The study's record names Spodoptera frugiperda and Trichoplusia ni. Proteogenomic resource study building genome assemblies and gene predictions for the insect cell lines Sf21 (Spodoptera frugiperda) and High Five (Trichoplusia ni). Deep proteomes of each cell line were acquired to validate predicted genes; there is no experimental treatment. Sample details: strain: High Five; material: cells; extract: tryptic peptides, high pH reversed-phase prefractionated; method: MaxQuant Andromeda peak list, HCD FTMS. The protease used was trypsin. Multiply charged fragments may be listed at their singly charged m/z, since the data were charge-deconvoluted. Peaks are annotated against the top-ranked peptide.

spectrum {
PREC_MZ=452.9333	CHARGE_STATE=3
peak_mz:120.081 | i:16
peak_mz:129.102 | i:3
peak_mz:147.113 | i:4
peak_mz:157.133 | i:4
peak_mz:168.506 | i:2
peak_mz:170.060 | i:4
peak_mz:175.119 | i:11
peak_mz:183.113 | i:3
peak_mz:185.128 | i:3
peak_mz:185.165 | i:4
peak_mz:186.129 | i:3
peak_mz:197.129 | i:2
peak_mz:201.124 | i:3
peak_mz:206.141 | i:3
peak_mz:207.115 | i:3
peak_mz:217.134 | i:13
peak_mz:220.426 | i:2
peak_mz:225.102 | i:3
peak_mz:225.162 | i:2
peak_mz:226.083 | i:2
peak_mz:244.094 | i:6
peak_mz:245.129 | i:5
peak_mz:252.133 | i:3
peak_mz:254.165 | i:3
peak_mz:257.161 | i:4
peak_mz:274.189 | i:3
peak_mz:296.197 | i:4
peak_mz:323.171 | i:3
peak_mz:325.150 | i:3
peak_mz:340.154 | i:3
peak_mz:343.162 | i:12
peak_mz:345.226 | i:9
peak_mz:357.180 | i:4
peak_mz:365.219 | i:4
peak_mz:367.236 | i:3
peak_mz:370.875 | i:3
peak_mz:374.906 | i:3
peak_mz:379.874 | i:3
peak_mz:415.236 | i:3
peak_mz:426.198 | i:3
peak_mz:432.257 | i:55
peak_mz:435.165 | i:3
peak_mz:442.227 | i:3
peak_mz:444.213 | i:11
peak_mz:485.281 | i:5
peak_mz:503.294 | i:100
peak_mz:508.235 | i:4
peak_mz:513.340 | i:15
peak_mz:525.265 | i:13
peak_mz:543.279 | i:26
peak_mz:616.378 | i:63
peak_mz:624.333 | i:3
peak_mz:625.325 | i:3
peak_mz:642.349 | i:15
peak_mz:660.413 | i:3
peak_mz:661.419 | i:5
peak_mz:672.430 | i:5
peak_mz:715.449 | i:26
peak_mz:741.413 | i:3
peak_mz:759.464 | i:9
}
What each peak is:
| m/z | ion |
|---|---|
| 175.12 | y1 |
| 274.19 | y2 |
| 345.23 | y3 |
| 432.26 | y4 |
| 503.29 | y5 |
| 616.38 | y6 |
| 715.45 | y7 |
| 543.28 | b5 |
| 642.35 | b6 |
| 741.41 | b7 |
| 257.16 | y2-NH3 |
| 415.24 | y4-NH3 |
| 485.28 | y5-H2O |
| 525.27 | b5-H2O |
| 624.33 | b6-H2O |
| 625.33 | b6-NH3 |
| 157.13 | int(IA-CO) |
| 183.11 | int(SL-H2O) |
| 185.13 | int(IA) |
| 201.12 | int(SL) |
| 226.08 | int(NE-H2O) |
| 244.09 | int(NE) |
| 325.15 | int(NEV-H2O) |
| 343.16 | int(NEV) |
| 357.18 | int(LNE) |
| 442.23 | int(NEVV) |
| 444.21 | int(SLNE) |
Assignment: VSLNEVVIASAVR
Estimated confidence: 0.99
Alternatives: none
PTMs: none
Molecular formula: C59H105N17O19
Calculated monoisotopic mass: 1355.7773 Da
Precursor error: +0.6 ppm
Share of listed intensity explained: 73%
Backbone bonds with an ion: 8 of 12
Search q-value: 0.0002
Source protein: acetyl-CoA C-acetyltransferase (LOC113498020, A0A7E5VZE2)
Residues: 31-43
Organism: Trichoplusia ni
Measured neutral mass: 1355.778 Da